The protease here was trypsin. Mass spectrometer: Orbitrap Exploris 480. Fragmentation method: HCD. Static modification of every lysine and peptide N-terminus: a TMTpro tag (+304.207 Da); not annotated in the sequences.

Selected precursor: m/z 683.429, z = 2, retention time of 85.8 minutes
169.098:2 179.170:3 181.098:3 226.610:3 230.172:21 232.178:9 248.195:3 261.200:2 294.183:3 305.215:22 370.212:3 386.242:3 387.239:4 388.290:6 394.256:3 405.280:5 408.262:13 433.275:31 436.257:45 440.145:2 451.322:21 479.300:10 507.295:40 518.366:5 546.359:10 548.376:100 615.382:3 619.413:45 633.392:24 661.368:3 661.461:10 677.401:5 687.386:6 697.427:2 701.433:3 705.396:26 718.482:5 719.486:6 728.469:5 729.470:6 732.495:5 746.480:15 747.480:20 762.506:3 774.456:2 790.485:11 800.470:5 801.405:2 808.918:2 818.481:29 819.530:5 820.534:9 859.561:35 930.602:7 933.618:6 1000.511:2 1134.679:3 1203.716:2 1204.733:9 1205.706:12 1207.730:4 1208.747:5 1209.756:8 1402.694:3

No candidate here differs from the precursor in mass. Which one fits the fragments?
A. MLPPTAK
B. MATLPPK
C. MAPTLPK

Option: C; peptide: MAPTLPK.

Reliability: very strong
Peak identities:
y1: 451.322
y2: 548.376
y3: 661.461
y4: 762.506
y5: 859.561
y6: 930.602
b1: 436.257
b2: 507.295
b4: 705.396
b5: 818.481
b4-H2O: 687.386
b5-H2O: 800.470
a1: 408.262
a2: 479.300
a4: 677.401
a5: 790.485
int. AP: 169.098
intact tag: 305.215
Probably co-isolated: QISLPAK, 2+, precursor 682.95. Ions: b2 546.359, y3 619.413, b3 633.392, y4 732.495, b4 746.480, y5 819.530